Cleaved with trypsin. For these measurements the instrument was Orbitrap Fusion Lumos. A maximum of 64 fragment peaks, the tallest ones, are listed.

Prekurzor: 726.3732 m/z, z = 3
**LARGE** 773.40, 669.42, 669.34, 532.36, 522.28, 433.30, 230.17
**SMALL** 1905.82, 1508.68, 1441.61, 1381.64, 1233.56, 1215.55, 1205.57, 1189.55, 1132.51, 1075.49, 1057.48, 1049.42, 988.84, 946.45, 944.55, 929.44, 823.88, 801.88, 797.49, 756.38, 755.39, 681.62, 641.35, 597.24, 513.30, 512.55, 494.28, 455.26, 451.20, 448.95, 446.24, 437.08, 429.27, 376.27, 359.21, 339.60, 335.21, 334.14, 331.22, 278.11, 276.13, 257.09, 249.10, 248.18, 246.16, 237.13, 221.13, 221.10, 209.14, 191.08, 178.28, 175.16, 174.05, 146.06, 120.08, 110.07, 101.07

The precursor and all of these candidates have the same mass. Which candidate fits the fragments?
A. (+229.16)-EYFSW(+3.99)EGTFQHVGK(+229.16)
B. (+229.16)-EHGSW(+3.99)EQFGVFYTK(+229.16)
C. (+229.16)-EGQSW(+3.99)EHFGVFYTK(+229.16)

Answer: A, (+229.16)-EYFSW(+3.99)EGTFQHVGK(+229.16). Per candidate, the matched b and y ions number 16 for A, 2 for B and 2 for C.

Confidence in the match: highly likely, 90%
Ions assigned:
mz,ion
376.27,y1
433.30,y2
532.36,y3
669.42,y4
335.21,y4++
797.49,y5
944.55,y6
359.21,b1
522.28,b2
669.34,b3
756.38,b4
946.45,b5
1075.49,b6
1132.51,b7
1233.56,b8
1508.68,b10
1057.48,b6-H2O
1215.55,b8-H2O
331.22,a1
494.28,a2
641.35,a3
1205.57,a8
209.14,HV-CO internal
237.13,HV internal
276.13,FQ internal
278.11,SW(+3.99) internal
101.07,imm(Q)
110.07,imm(H)
120.08,imm(F)
230.17,intact tag